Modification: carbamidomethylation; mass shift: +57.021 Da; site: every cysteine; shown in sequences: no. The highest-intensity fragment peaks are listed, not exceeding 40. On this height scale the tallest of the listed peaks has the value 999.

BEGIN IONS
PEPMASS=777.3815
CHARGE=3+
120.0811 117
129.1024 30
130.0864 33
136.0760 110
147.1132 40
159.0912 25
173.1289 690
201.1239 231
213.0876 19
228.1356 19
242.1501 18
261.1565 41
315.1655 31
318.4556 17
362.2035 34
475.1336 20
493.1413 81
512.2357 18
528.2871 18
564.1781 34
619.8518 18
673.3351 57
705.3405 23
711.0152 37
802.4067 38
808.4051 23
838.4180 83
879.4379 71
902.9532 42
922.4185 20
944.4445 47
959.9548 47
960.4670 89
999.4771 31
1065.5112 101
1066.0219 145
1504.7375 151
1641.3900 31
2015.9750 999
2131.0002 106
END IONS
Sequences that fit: unknown

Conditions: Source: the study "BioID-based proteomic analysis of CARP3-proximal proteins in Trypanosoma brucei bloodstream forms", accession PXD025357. This one is from Trypanosoma brucei. Recorded for this sample: material: cells; time: bloodstream form. The protease used was trypsin. The measurements were made on Q Exactive. The peak lists were processed by MaxQuant, which moves fragments of known charge to their 1+ m/z.